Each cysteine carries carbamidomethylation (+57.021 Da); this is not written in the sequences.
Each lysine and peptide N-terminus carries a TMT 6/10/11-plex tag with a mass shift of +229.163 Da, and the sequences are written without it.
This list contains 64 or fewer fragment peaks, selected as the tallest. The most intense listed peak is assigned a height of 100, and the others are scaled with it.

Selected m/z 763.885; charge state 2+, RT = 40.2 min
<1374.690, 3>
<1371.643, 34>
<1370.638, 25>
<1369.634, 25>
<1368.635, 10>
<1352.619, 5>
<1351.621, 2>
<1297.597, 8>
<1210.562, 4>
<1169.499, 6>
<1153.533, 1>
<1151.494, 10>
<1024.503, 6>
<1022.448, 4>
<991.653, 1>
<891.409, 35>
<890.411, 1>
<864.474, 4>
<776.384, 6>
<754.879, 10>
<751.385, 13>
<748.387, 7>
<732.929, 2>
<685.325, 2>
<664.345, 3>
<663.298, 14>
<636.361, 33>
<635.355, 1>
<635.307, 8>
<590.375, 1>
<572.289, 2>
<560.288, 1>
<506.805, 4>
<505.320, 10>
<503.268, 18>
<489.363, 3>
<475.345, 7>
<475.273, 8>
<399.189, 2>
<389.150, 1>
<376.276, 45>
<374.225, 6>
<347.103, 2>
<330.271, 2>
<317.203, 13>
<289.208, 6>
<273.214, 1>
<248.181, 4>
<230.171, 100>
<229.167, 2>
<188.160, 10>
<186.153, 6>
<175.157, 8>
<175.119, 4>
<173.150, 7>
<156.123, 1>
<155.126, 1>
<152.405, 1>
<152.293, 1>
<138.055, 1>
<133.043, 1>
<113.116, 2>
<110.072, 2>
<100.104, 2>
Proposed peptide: SGECIDMEK, 99%
Bond coverage: 8 of 8; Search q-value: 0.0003; Species: Oreochromis niloticus; Neutral mass: 1525.755 Da; Residues whose order the peaks leave open: none
Identified fragments:
Imm-C(cam)	133.043
tag ion	230.171
a1	289.208
b1	317.203
int(GEC)	347.103
b2	374.225
y1	376.276
int(CID)	389.150
a3	475.273
b3	503.268
y2	505.320
a4	635.307
y3	636.361
b4	663.298
a5	748.387
y4	751.385
precursor-H2O^2	754.879
b5	776.384
y5	864.474
b6	891.409
b7	1022.448
y6	1024.503
b8	1151.494
y8	1210.562

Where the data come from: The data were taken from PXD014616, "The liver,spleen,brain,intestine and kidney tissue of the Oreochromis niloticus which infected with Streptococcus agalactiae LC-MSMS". The biological material was derived from Oreochromis niloticus niloticus. The sample: fraction: 5. The enzyme used for digestion was trypsin. The mass spectrometer used was Q Exactive, with HCD as the fragmentation method.